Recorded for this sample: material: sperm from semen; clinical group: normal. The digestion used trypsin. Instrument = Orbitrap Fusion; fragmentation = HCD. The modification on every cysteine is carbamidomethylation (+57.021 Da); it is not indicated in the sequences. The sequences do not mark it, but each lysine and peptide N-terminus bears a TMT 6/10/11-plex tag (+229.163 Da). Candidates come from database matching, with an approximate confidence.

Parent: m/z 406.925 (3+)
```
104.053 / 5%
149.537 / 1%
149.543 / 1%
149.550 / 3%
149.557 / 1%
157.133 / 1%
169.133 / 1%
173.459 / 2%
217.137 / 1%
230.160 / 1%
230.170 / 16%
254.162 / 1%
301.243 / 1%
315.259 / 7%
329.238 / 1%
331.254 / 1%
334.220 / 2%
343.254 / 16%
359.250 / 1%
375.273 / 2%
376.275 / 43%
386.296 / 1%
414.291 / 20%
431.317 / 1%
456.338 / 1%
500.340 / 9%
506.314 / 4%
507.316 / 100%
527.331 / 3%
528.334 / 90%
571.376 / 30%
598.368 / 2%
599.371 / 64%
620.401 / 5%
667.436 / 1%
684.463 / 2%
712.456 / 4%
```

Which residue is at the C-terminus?
That is lysine (K).

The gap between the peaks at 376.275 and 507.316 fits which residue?
Gap: 131.041 | Match: methionine (M) | Residue mass: 131.040

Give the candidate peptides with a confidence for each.
1. IANAIMK (confidence 99%)

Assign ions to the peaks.
mz,ion
376.275,y1
507.316,y2
254.162,y2^2
620.401,y3
343.254,b1
414.291,b2
528.334,b3
599.371,b4
712.456,b5
359.250,y1-NH3
315.259,a1
386.296,a2
500.340,a3
571.376,a4
684.463,a5
104.053,imm. M
230.170,whole tag

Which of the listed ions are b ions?
b1, b2, b3, b4 and b5.

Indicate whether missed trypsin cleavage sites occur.
No missed sites.

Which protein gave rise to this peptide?
Fumarate hydratase, mitochondrial (FH, P07954), residues 116 to 122.